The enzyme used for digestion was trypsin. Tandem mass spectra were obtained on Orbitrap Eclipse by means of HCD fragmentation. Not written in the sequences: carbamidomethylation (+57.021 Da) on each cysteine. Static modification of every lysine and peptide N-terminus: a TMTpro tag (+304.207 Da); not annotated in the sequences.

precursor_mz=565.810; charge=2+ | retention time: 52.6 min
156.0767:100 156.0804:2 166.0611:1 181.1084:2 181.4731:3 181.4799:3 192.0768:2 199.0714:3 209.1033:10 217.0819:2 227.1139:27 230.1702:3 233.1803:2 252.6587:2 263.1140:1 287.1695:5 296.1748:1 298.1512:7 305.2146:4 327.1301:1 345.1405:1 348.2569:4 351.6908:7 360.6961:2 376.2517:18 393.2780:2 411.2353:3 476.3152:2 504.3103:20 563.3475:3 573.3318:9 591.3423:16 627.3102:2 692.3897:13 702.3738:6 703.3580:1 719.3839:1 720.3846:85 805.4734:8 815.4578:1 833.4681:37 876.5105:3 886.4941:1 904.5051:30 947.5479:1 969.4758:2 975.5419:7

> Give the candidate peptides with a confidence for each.
AQSELAAH
Confidence: 0.99

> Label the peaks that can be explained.
156.08 y_1
199.07 internal SE-H2O
209.10 y_2-H2O
217.08 internal SE
227.11 y_2
298.15 y_3
305.21 tag ion
327.13 internal QSE-H2O
345.14 internal QSE
348.26 a_1
376.25 b_1
411.24 y_4
476.32 a_2
504.31 b_2
563.35 a_3
573.33 b_3-H2O
591.34 b_3
627.31 y_6
692.39 a_4
702.37 b_4-H2O
703.36 b_4-NH3
720.38 b_4
805.47 a_5
815.46 b_5-H2O
833.47 b_5
876.51 a_6
886.49 b_6-H2O
904.51 b_6
947.55 a_7
975.54 b_7

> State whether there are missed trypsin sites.
Missed sites: 0.

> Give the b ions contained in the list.
b1, b2, b3, b4, b5, b6 and b7.